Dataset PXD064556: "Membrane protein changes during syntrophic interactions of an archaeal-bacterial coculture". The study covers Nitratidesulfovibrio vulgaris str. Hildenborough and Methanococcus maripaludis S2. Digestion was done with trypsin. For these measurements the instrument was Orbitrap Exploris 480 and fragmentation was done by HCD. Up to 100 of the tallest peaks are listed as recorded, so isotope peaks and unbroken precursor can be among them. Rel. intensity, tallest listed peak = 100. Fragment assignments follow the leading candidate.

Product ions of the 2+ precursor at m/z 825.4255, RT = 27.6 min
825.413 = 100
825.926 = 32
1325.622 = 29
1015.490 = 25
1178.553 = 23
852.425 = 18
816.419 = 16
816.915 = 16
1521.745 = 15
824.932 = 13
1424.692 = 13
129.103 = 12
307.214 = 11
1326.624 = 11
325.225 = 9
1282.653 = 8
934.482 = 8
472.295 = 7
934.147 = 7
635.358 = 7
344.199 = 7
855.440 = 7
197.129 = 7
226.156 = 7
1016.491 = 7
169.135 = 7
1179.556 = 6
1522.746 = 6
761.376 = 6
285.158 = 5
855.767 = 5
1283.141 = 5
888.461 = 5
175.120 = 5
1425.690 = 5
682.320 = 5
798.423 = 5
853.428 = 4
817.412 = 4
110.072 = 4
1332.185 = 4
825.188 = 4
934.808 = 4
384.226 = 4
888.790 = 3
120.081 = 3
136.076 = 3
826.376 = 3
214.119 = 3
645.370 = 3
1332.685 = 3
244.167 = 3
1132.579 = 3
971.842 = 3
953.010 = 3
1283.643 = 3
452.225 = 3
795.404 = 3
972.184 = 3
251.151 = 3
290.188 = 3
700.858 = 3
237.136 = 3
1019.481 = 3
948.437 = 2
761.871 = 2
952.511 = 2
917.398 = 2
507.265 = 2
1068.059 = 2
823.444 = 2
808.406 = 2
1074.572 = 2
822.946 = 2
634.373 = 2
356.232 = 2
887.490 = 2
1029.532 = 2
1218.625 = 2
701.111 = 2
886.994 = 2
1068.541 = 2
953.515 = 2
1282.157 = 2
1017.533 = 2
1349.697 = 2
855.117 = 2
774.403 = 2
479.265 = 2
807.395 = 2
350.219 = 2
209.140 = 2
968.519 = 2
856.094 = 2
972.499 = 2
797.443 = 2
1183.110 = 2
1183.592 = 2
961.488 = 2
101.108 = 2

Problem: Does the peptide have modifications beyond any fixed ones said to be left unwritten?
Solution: No, there is none to report.

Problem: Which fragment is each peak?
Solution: 175.12 y1 +R | 452.23 y3 +NY | 682.32 y5 +TE | 795.40 y6 +L | 852.43 y7 +G | 1015.49 y8 +Y | 1178.55 y9 +Y | 1325.62 y10 +F | 1424.69 y11 +V | 1521.75 y12 +P | 761.38 y12(2+) | 226.16 b2 +KP | 325.23 b3 +V | 472.30 b4 +F | 635.36 b5 +Y | 798.42 b6 +Y | 855.44 b7 +G | 307.21 b3-H2O | 101.11 a1 | 816.42 prec-H2O(2+) | 169.14 internal PV-CO | 197.13 internal PV | 344.20 internal PVF | 507.27 internal PVFY | 120.08 imm(F) | 136.08 imm(Y) | 761.87 y12(2+) M+1 | 816.92 prec-H2O(2+) M+1 | 817.41 prec-H2O(2+) M+2 | 853.43 y7 M+1 | 1016.49 y8 M+1 | 1179.56 y9 M+1 | 1326.62 y10 M+1 | 1425.69 y11 M+1 | 1522.75 y12 M+1

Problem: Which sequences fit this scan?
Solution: {"KPVFYYGLTENYR": "99%"}